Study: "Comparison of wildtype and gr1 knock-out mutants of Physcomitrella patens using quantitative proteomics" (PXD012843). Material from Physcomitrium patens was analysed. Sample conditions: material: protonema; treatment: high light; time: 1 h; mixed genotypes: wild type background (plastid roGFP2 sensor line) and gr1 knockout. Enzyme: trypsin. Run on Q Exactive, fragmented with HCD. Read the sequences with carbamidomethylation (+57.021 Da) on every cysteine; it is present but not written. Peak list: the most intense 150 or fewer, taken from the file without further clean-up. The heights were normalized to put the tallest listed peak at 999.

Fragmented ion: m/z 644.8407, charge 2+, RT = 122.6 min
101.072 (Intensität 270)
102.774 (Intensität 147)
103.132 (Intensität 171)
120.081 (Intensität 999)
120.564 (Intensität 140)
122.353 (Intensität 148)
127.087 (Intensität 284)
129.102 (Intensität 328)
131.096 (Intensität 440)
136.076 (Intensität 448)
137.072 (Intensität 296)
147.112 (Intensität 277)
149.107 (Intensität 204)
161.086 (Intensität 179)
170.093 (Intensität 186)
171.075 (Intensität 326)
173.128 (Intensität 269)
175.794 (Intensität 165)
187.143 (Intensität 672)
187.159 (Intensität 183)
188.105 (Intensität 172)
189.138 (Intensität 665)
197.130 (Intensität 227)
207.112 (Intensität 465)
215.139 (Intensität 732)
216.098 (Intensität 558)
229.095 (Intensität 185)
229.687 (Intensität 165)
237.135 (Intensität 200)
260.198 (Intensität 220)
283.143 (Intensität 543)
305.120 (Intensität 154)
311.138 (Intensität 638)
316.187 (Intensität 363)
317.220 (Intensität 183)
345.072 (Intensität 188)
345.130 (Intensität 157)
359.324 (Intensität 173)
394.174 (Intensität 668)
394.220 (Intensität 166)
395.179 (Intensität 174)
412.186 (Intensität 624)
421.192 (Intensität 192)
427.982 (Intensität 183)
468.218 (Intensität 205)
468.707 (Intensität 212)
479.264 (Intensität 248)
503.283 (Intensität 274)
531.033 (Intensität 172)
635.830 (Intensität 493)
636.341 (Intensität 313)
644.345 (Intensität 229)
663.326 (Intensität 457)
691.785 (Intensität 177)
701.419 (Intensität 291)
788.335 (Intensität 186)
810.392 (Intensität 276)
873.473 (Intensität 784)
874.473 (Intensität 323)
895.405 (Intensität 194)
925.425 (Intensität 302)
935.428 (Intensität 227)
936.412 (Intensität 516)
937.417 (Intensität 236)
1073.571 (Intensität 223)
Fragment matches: 147.112 is y1, 260.198 is y2, 503.283 is y4, 701.419 is y6, 873.473 is y8, 1073.571 is y10, 216.098 is b2, 129.102 is y1-H2O, 101.072 is a1, 188.105 is a2, 635.830 is precursor-H2O^2, 874.473 is y8 iso1
Assignment: QSTVGDVVNELK
Conf.: 0.99
Modifications: none
Chemical formula: C54H93N15O21
Theoretical neutral mass: 1287.6670 Da
Precursor mass error: -0.2 ppm
Backbone bonds with an ion: 6 of 11
Observed mass: 1287.667 Da
Residues the ladder does not order: Q1-S2, T3-V4, G5-D6, N9-E10